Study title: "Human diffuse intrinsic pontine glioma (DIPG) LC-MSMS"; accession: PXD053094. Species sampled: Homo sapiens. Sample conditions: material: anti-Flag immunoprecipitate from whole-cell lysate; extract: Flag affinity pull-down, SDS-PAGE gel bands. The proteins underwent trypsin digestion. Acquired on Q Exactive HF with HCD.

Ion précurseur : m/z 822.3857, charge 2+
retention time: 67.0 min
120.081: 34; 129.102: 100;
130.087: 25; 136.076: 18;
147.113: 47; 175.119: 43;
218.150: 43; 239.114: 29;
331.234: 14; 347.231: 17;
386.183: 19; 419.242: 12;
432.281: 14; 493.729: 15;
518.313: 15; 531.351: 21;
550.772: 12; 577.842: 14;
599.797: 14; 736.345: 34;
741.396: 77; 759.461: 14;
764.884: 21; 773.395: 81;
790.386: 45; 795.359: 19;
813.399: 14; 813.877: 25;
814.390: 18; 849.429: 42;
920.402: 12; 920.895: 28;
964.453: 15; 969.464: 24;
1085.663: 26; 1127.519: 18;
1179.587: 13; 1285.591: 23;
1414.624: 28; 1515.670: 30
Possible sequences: {"KTEGTYDLPYWDR": 0.99}
Explained intensity: 27%
Residues the ladder does not order: G4-T5, P9-D12
Interpreted peaks: 136.08 Imm-Y | 175.12 y(1) | 736.35 y(5) | 795.36 b(7) | 813.88 p-NH3 2+ | 849.43 y(6) | 964.45 y(7) | 1127.52 y(8) | 1285.59 y(10) | 1414.62 y(11) | 1515.67 y(12)